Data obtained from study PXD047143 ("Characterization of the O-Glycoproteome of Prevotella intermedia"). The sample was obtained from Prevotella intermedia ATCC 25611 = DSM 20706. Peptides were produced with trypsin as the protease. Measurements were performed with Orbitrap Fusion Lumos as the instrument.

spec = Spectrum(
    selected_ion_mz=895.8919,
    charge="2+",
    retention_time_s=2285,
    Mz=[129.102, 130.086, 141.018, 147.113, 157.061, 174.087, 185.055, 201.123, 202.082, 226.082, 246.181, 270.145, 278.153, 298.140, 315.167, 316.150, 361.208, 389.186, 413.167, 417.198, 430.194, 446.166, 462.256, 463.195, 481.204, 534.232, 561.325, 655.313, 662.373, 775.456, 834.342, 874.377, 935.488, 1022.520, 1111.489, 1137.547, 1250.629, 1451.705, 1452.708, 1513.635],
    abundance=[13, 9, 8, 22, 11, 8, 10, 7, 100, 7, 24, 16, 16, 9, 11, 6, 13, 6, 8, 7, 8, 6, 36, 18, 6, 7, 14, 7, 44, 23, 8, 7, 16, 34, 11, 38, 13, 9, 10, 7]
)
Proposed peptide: [Gln->pyro-Glu]-QNGPTAQGHFDTFEMK
Confidence in the match: 90%
PTMs: cyclisation to pyroglutamate on the N-terminus
Monoisotopic mass: 1789.7730 Da
Precursor error: -2.1 ppm
Matched intensity: 22%
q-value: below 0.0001
Residues whose order the peaks leave open: Q1-N2, G3-T5, A6-Q7, G8-H9, F10-D11, T12-E14
Matched peaks:
* 129.102 = y1-H2O+
* 130.086 = y1-NH3+
* 147.113 = y1+
* 226.082 = b2+
* 278.153 = y2+
* 389.186 = y3-H2O+
* 463.195 = b5-H2O+
* 481.204 = b5+
* 534.232 = b6-H2O+
* 655.313 = y5+
* 874.377 = b9+
* 1111.489 = y9+
* 1513.635 = b14+